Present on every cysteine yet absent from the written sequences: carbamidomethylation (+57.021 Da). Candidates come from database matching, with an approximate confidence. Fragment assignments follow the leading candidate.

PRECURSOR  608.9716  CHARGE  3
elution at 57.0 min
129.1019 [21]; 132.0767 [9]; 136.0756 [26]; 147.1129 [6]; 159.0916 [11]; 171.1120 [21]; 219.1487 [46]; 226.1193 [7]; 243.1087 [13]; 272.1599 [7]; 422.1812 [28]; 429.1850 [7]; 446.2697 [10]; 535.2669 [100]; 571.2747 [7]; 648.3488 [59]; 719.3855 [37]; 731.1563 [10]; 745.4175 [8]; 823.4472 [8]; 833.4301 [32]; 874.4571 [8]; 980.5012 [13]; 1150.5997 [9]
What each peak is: 422.1812 [y3 +CSR] | 535.2669 [y4 +L] | 648.3488 [y5 +I] | 719.3855 [y6 +A] | 833.4301 [y7 +N] | 980.5012 [y8 +F] | 571.2747 [y14^3] | 171.1120 [b2 +LG] | 272.1599 [b3 +T]
Likeliest peptide: LGTDESK[+114.0429]FNAILCSR [0.90]
PTMs: a diglycine remnant of ubiquitin on K7; Chemical formula: C76H125N23O27S; Precursor error: +5.1 ppm; Share of listed intensity explained: 60%; Species: Mus musculus

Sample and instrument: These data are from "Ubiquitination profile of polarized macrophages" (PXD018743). The sample derives from Mus musculus. The sample: material: macrophages; treatment: vehicle (PBS); extract: K-ε-GG ubiquitin remnant peptide enrichment. The peptides come from proteins digested with trypsin. Fragmentation by HCD; spectra measured on Q Exactive.